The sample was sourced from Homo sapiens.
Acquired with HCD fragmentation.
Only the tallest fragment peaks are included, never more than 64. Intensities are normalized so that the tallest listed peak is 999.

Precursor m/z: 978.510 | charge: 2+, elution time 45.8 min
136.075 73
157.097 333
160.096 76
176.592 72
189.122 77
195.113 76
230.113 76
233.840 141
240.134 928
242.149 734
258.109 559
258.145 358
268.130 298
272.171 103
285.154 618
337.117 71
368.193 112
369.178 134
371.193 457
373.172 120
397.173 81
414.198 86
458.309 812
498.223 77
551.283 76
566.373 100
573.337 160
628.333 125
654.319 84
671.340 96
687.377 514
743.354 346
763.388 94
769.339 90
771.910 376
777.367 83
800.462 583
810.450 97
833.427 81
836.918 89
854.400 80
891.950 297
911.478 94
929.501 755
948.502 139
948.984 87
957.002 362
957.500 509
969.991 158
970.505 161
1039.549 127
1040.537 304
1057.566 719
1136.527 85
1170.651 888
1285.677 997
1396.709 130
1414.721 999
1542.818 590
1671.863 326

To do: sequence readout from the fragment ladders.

The neutral mass of the precursor (m/z 978.510, 2+) is 1955.005 Da.

y ions in order from the C-terminus, measured from water plus a proton (19.018):
y2 189.122: +170.104 = a gap that may be A + V, or G + L/I (this step gives no order)
y4 458.309: +269.187 = a gap that may be L/I + R (this step gives no order)
y5 573.337: +115.028 = D
y6 687.377: +114.040 = N
y7 800.462: +113.085 = L/I
y8 929.501: +129.039 = E
y9 1057.566: +128.065 = Q
y10 1170.651: +113.085 = L/I
y11 1285.677: +115.026 = D
y12 1414.721: +129.044 = E
y13 1542.818: +128.097 = K
y14 1671.863: +129.045 = E
Interval from the last y ion to the full peptide (MH+): 284.15 = a gap that may be Q + R (this step gives no order)

b series, N-terminal residue first, counted from a proton (1.007):
b 157.097: +156.090 = a gap that may be R, or G + V (this step gives no order)
b 285.154: +128.057 = Q
b 414.198: +129.044 = E
b 671.340: +257.142 = a gap that may be E + K, or R + T (this step gives no order)

Combined: {156.090}QEKEDLQELND{269.187}{170.104}. These steps give only the mass of each gap. Leu and Ile weigh the same, so both are written L.

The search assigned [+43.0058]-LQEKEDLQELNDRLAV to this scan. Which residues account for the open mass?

156.090 = [+43.0058]-L (calculated 156.090)
269.187 = RL (calculated 269.185)
170.104 = AV (calculated 170.106)
Peptide mass: 1954.996 Da (calculated).

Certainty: very strong
Matched peaks: b1 (157.097); y2 (189.122); int(QE-CO) (230.113); int(EK-H2O) (240.134); int(LQ) (242.149); int(QE) (258.109); int(EK) (258.145); b2-NH3 (268.130); b2 (285.154); int(LQE) (371.193); int(KED) (373.172); b3-NH3 (397.173); b3 (414.198); y4 (458.309); y5 (573.337); b5-NH3 (654.319); b5 (671.340); y6 (687.377); y13-NH3 2+ (763.388); b6-NH3 (769.339); y13 2+ (771.910); y7 (800.462); y15-NH3 2+ (891.950); y8 (929.501); precursor-NH3 2+ (969.991); y9-H2O (1039.549); y9-NH3 (1040.537); y9 (1057.566); y10 (1170.651); y11 (1285.677); y12-H2O (1396.709); y12 (1414.721); y13 (1542.818); y14 (1671.863)